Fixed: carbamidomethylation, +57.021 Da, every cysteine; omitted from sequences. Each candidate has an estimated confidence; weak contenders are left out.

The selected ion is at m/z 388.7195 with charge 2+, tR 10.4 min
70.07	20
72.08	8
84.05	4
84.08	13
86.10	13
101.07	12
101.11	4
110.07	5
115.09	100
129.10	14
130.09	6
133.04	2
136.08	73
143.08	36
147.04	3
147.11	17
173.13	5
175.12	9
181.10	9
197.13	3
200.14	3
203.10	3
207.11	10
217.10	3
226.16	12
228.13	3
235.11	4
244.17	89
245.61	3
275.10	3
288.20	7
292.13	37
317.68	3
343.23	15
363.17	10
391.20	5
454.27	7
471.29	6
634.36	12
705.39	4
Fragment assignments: y1 +K 147.11, y2 +P 244.17, y3 +V 343.23, y4 +Q 471.29, y5 +Y 634.36, y5++ 317.68, y6 +A 705.39, b2 +AA 143.08, y1-H2O 129.10, y1-NH3 130.09, y2-H2O 226.16, y4-NH3 454.27, a2 115.09, int VP 197.13, int QV-CO 200.14, int AY-CO 207.11, int QV 228.13, int AY 235.11, int YQ 292.13, int AYQ 363.17, int YQV 391.20, Imm-P 70.07, Imm-V 72.08, Imm-Q-NH3 84.05, Imm-K-NH3 84.08, Imm-Q 101.07, Imm-K 101.11, Imm-Y 136.08
Candidates:
1) AAYQVPK, 0.99
Mods: none
Bond coverage: 6 of 6
Precursor neutral mass: 775.424 Da
Order not shown by the fragments: none

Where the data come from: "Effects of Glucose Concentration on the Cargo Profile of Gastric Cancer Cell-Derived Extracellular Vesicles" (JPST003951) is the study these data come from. Sample source (organism): Mus musculus. Sample conditions: strain: GAN-KP gastric cancer cells; material: extracellular vesicles from conditioned medium. Proteins were subjected to digestion with trypsin. For these measurements the instrument was Q Exactive.